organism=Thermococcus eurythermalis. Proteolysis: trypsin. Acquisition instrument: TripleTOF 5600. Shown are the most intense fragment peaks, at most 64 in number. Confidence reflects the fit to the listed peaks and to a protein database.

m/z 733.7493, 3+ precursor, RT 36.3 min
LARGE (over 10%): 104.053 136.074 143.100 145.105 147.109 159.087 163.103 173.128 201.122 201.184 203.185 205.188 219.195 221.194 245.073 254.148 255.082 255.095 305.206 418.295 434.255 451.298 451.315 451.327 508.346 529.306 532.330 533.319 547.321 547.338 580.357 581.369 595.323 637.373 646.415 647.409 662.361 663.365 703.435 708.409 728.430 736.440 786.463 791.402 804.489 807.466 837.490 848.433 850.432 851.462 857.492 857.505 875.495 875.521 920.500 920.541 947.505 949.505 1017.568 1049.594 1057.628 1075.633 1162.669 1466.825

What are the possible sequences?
{"(itraq8)-EVIGTALSMGVTVEGK(itraq8)": 0.99}

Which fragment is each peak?
y1 +K(itraq8) (451.315), y2 +G (508.346), y3 +E (637.373), y4 +V (736.440), y5 +T (837.490), b1 +(itraq8)-E (434.255), b2 +V (533.319), b3 +I (646.415), b4 +G (703.435), b5 +T (804.489), b6 +A (875.521), b8 +LS (1075.633), b5-H2O (786.463), b6-H2O (857.505), b8-H2O (1057.628), imm M (104.053)

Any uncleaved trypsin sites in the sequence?
None were missed.

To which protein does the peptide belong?
Large ribosomal subunit protein uL11 (rpl11, A0A097QTQ6), residues 125 to 140.

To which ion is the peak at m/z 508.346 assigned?
m/z 508.346 = y2; the last 2 residues (GK), charge 1+.